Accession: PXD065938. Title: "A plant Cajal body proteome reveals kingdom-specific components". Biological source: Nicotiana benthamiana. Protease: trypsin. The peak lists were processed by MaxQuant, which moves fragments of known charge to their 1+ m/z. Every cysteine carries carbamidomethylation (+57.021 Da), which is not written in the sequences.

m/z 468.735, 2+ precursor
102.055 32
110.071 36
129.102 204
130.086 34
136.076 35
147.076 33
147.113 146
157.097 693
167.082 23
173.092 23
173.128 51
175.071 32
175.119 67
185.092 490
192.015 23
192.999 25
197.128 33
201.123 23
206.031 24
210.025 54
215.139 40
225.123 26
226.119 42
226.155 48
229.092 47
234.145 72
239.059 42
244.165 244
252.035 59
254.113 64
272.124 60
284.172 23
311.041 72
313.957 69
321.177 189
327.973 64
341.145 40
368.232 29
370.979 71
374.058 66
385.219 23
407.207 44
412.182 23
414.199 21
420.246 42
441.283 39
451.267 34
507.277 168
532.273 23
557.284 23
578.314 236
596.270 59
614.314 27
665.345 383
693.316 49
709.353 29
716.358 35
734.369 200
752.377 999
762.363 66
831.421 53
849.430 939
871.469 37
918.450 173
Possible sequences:
#1 SPSSASVSSK - secure
Elemental formula: C37H65N11O17
Intensity explained: 71%
Cleavages seen: 9 of 9
Observed mass: 935.455 Da
Residues the ladder does not order: none
Peak annotations:
- 752.377: y8
- 849.430: y9
- 157.097: a2
- 185.092: b2
- 665.345: y7
- 578.314: y6
- 129.102: y1-H2O
- 734.369: y8-H2O
- 321.177: y3
- 507.277: y5
- 147.113: y1
- 234.145: y2
- 254.113: b3-H2O
- 272.124: b3
- 831.421: y9-H2O
- 420.246: y4
- 341.145: b4-H2O
- 130.086: y1-NH3
- 147.076: int(SS-CO)
- 175.071: int(SS)
- 412.182: b5-H2O
- 167.082: b2-H2O